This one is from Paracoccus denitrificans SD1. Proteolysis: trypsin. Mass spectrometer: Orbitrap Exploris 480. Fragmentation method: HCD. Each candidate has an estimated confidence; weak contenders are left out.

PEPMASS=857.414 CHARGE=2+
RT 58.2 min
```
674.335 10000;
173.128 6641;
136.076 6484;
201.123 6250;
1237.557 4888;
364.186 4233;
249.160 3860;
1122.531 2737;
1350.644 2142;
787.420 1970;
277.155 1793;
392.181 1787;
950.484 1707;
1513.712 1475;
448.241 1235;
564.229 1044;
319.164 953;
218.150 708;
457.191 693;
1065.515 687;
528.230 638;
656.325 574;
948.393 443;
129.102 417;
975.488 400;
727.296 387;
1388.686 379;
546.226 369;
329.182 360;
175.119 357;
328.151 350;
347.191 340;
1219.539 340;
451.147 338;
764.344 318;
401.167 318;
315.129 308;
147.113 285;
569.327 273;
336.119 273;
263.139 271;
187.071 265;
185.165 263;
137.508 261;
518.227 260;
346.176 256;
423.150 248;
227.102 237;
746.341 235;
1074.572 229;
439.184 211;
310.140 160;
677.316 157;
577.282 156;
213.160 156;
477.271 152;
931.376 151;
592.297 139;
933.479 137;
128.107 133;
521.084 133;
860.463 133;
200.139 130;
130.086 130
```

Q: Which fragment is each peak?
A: 147.113 -> y1 +K, 218.150 -> y2 +A, 347.191 -> y3 +E, 448.241 -> y4 +T, 577.282 -> y5 +E, 674.335 -> y6 +P, 787.420 -> y7 +L, 950.484 -> y8 +Y, 1065.515 -> y9 +D, 1122.531 -> y10 +G, 1237.557 -> y11 +N[+0.9840], 1350.644 -> y12 +L, 1513.712 -> y13 +Y, 201.123 -> b2 +TV, 364.186 -> b3 +Y, 477.271 -> b4 +L, 592.297 -> b5 +N[+0.9840], 764.344 -> b7 +GD, 129.102 -> y1-H2O, 130.086 -> y1-NH3, 200.139 -> y2-H2O, 329.182 -> y3-H2O, 656.325 -> y6-H2O, 1219.539 -> y11-H2O, 346.176 -> b3-H2O, 746.341 -> b7-H2O, 173.128 -> a2, 227.102 -> internal PE, 249.160 -> internal YL-CO, 263.139 -> internal VY, 277.155 -> internal YL, 310.140 -> internal PET-H2O, 328.151 -> internal PET, 336.119 -> internal GDY, 392.181 -> internal YLN[+0.9840], 401.167 -> internal LN[+0.9840]GD, 451.147 -> internal N[+0.9840]GDY, 457.191 -> internal PETE, 528.230 -> internal PETEA, 136.076 -> immonium Y

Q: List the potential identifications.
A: {"TVYLN[+0.9840]GDYLPETEAK": "99%"}

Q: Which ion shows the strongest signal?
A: mz=674.335; ion=y6; description=the last 6 residues (PETEAK), charge 1+

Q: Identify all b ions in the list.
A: b2, b3, b4, b5 and b7.